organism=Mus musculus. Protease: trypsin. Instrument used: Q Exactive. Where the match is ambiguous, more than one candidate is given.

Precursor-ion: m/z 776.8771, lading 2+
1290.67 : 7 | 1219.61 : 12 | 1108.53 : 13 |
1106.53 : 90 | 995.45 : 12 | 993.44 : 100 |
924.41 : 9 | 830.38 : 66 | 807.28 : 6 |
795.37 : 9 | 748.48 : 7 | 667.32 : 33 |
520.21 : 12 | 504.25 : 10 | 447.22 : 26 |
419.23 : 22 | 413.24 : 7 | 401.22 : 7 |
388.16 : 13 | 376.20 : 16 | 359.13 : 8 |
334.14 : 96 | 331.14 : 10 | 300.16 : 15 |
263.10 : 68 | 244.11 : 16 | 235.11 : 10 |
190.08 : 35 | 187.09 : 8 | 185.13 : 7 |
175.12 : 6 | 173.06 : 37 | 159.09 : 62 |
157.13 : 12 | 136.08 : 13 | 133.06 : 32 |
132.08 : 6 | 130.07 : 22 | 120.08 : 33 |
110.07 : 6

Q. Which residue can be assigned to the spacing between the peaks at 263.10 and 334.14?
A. A gap of 71.04 fits alanine (A), residue mass 71.04.

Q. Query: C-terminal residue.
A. Arginine, written R.

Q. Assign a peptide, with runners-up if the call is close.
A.
* FDAILYYYQSGGR 0.99

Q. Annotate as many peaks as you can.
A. y1 +R = 175.12; y5 = 504.25; y6 +Y = 667.32; y7 +Y = 830.38; y8 +Y = 993.44; y9 +L = 1106.53; y10 +I = 1219.61; b2 +FD = 263.10; b3 +A = 334.14; b4 +I = 447.22; a2 = 235.11; a4 = 419.23; int(AI-CO) = 157.13; int(AI) = 185.13; int(DAI) = 300.16; int(DAIL) = 413.24; immonium F = 120.08; immonium Y = 136.08

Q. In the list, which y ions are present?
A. y1, y5, y6, y7, y8, y9 and y10.

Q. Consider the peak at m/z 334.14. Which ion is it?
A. The ion b3 accounts for m/z 334.14: the first 3 residues (FDA), charge 1+.

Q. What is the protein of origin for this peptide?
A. Potassium voltage-gated channel subfamily A member 6 (Kcna6, Q61923), residues 93 to 105; the same sequence is also encoded elsewhere (other genes: 4).

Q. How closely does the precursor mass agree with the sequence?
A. The m/z should be 776.8752 in theory, so the error is +2.5 ppm.